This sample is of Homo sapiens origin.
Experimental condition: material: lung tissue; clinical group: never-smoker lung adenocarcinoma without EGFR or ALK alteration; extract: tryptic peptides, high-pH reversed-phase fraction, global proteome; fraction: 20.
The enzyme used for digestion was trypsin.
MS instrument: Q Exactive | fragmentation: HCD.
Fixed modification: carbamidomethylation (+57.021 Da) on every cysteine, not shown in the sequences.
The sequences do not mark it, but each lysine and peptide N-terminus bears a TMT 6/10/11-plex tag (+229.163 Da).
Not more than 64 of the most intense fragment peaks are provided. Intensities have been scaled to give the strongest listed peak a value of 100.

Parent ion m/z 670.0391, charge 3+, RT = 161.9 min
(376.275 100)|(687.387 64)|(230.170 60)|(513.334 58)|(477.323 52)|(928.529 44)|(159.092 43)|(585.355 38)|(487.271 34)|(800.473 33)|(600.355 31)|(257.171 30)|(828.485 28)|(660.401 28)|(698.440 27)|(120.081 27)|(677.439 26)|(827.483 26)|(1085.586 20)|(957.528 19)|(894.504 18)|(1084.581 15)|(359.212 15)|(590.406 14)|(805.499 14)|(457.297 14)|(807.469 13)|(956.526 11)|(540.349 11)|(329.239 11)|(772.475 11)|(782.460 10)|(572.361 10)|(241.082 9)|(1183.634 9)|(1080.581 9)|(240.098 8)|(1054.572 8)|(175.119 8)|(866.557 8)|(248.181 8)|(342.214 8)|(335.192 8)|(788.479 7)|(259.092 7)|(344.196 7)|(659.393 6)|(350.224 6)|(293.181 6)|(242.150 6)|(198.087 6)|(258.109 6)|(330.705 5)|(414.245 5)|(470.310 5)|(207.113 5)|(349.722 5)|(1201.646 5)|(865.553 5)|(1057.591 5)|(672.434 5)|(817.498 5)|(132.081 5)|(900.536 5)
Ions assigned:
376.275,y1
513.334,y2
257.171,y2^2+
660.401,y3
330.705,y3^2+
807.469,y4
894.504,y5
1080.581,y6
359.212,b1
487.271,b2
600.355,b3
687.387,b4
800.473,b5
928.529,b6
1201.646,b8
782.460,b5-H2O
1183.634,b8-H2O
572.361,a3
659.393,a4
772.475,a5
900.536,a6
242.150,internal QL
120.081,F immonium
159.092,W immonium
230.170,cleaved tag
Possible identities:
#1 EQLSIQWSFFHK 0.99
Formula: C90[13C]8H144N20[15N]2O23 | Calculated monoisotopic mass: 2007.0984 Da | Error: -1.4 ppm | From protein: V-set and immunoglobulin domain-containing protein 1 (VSIG1, Q86XK7) | Position in protein: 53-64 | Neutral mass: 2007.095 Da